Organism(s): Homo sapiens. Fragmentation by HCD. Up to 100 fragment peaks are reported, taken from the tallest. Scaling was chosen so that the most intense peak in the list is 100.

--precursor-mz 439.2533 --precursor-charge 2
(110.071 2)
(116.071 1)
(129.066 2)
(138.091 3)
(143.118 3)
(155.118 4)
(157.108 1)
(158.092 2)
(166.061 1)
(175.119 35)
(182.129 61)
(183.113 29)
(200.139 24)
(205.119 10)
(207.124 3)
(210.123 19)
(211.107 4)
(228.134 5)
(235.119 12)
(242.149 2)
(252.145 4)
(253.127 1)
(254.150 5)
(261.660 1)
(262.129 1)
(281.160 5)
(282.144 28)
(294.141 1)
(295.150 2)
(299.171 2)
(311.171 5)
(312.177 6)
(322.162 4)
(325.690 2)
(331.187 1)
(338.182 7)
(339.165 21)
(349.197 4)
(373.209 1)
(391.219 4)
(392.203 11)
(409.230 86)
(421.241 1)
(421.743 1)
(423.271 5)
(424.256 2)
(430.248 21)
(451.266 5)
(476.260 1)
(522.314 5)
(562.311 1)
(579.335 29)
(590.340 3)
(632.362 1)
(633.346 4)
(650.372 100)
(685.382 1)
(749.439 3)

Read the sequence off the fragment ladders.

A neutral mass of 876.492 Da follows from the precursor at m/z 439.2533 with charge 2+.

Reading the y ions from the C-terminus, with water plus a proton (19.018) as the start:
y1 175.119: +156.101 = R
y2 312.177: +137.058 = H
y3 409.230: +97.053 = P
y4 522.314: +113.084 = L/I
y5 579.335: +57.021 = G
y6 650.372: +71.037 = A
y7 749.439: +99.067 = V
Mass difference, last y ion to MH+: 128.06 = Q

Here is the b series, read from the N-terminus and starting from a proton (1.007):
b2 228.134: +227.127 = a gap (could be A + R, or L/I + N, or Q + V, in either order)
b3 299.171: +71.037 = A

Calculated mass 876.493 Da; matched peptide QVAGLPHR. The mass differences alone cannot distinguish L from I.

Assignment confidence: firm
Marked peaks: 650.37 y(6), 409.23 y(3), 175.12 y(1), 579.34 y(5), 282.14 b(3)-NH3, 200.14 a(2), 339.17 b(4)-NH3, 430.25 prec-H2O(2+), 210.12 b(2)-H2O, 235.12 internal PH, 392.20 y(3)-NH3, 338.18 b(4)-H2O, 312.18 y(2), 522.31 y(4), 281.16 b(3)-H2O, 451.27 b(5)-H2O, 228.13 b(2), 211.11 b(2)-NH3, 633.35 y(6)-NH3, 391.22 y(3)-H2O, 749.44 y(7), 207.12 internal PH-CO, 158.09 y(1)-NH3, 325.69 y(6)(2+), 110.07 immonium H, 129.07 internal AG, 295.15 y(2)-NH3, 242.15 internal AGL, 299.17 b(3), 157.11 y(1)-H2O, 261.66 y(4)(2+), 685.38 b(7)-H2O, 562.31 y(5)-NH3